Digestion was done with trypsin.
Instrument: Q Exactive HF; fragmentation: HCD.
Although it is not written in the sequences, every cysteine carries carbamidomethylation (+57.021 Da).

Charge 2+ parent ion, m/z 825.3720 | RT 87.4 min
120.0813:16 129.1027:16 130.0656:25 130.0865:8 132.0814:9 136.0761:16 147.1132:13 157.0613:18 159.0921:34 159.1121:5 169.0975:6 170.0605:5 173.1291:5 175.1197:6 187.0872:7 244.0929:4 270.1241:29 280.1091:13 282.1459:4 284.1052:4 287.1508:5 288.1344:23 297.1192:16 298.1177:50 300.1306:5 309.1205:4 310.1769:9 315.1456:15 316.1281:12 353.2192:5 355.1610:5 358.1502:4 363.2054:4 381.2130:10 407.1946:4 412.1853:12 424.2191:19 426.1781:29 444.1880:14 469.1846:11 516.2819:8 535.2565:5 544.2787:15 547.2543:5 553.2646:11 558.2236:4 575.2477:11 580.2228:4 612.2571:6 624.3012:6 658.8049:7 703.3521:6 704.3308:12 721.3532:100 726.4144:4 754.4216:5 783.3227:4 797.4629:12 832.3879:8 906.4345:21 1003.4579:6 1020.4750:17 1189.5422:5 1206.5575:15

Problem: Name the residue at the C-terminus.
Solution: Lysine, symbol K.

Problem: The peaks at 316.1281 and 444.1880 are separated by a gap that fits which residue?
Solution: It works out to 128.0599, which fits glutamine (Q) (residue mass 128.0586).

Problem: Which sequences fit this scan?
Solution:
#1 EWQWNGQPAENYK - 0.99

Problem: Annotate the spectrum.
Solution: 129.1027 y1-18, 130.0865 y1-17, 136.0761 imm Y, 147.1132 y1, 159.0921 imm W, 169.0975 int(PA), 244.0929 int(EN), 287.1508 int(WQ-28), 288.1344 a2, 298.1177 b2-18, 300.1306 int(NGQ), 310.1769 y2, 315.1456 int(WQ), 316.1281 b2, 358.1502 int(WNG), 407.1946 y3-17, 412.1853 int(PAEN), 424.2191 y3, 426.1781 b3-18, 444.1880 b3, 535.2565 y4-18, 553.2646 y4, 575.2477 int(PAENY), 612.2571 b4-18, 624.3012 y5, 658.8049 y11-18^2+, 704.3308 y6-17, 721.3532 y6, 783.3227 b6-18, 832.3879 y7-17, 906.4345 y8, 1003.4579 y9-17, 1020.4750 y9, 1206.5575 y10

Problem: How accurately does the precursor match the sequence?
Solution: Using the theoretical m/z of 825.3708, one obtains an error of +1.5 ppm.

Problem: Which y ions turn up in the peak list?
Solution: y1, y2, y3, y4, y5, y6, y8, y9 and y10.